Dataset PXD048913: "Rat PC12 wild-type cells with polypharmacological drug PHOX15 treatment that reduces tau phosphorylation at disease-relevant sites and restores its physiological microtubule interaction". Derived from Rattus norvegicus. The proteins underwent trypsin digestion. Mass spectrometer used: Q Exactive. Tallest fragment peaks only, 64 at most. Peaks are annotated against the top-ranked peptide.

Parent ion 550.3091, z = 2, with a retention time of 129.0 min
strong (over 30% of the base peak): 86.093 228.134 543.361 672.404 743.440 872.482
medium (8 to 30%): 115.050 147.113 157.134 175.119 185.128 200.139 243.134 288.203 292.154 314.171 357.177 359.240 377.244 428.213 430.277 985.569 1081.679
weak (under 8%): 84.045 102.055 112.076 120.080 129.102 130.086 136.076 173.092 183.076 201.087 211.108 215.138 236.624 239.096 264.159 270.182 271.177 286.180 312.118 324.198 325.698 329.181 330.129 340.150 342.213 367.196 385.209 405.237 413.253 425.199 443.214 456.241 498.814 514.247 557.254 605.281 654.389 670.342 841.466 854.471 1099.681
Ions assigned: y1+ (175.119) | y2+ (288.203) | y3+ (359.240) | y4+ (430.277) | y5+ (543.361) | y6+ (672.404) | y7+ (743.440) | y8+ (872.482) | y9+ (985.569) | b1+ (115.050) | b2+ (228.134) | b3+ (357.177) | b4+ (428.213) | b5+ (557.254) | b6+ (670.342) | y2-NH3+ (271.177) | y3-NH3+ (342.213) | y4-NH3+ (413.253) | y6-H2O+ (654.389) | y8-H2O+ (854.471) | a2+ (200.139) | a3+ (329.181) | int. LA-CO (157.134) | int. EA-CO (173.092) | int. EA-H2O (183.076) | int. LA (185.128) | int. EA (201.087) | int. LE-CO (215.138) | int. LE (243.134) | int. EAE-H2O (312.118) | int. LEA (314.171) | int. EAE (330.129) | int. AELA (385.209) | int. LEAE (443.214) | immonium E-H2O (84.045) | immonium E (102.055)
Suggested sequence: [Carbamyl]-ALEAELAALR (confidence 0.85)
Theoretical neutral mass: 1098.6033 Da
Matched intensity: 70%
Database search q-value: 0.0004
Residues whose order the peaks leave open: none